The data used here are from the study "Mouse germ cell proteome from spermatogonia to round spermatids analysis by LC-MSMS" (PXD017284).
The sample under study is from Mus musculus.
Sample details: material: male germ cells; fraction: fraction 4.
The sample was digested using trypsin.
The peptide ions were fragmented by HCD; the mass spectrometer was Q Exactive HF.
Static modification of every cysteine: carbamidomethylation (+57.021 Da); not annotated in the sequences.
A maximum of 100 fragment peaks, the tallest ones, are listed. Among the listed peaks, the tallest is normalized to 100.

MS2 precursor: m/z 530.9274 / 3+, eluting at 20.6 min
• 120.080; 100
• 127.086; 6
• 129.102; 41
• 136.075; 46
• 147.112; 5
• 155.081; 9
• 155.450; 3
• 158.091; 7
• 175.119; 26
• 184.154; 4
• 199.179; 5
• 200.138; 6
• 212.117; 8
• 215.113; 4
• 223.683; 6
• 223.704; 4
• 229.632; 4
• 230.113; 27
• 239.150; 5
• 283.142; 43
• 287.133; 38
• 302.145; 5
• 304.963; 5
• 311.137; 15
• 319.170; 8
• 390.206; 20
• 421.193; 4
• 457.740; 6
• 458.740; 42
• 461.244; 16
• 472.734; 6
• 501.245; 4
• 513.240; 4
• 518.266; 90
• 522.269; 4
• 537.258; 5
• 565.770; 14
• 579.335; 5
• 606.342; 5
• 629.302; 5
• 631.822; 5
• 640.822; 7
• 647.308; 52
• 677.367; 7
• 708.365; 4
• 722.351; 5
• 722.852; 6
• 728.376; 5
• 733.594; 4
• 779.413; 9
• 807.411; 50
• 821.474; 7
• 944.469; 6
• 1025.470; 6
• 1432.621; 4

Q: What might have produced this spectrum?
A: FYVRPSGHEGAASGR - high, 99%

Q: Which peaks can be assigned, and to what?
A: 120.080 imm. F, 518.266 y6, 647.308 y7, 807.411 b7, 136.075 imm. Y, 283.142 a2, 287.133 GAAS internal, 230.113 AAS internal, 175.119 y1, 390.206 y4, 461.244 y5, 311.137 b2, 565.770 b10++, 779.413 a7, 319.170 y3, 158.091 y1-NH3, 640.822 y13++, 722.852 y14++ iso1, 1025.470 y11, 472.734 b8++, 944.469 b8, 302.145 y3-NH3, 629.302 y7-H2O, 631.822 y13-H2O++, 722.351 y14++, 537.258 b9++, 215.113 y2-NH3, 513.240 y11++, 501.245 y6-NH3, 421.193 y9++

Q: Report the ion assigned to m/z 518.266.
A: For m/z 518.266, the assignment is y6: the last 6 residues (GAASGR), charge 1+.

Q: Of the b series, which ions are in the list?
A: b2, b7, b8, b9 and b10.

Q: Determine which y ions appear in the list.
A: y1, y3, y4, y5, y6, y7, y9, y11, y13 and y14.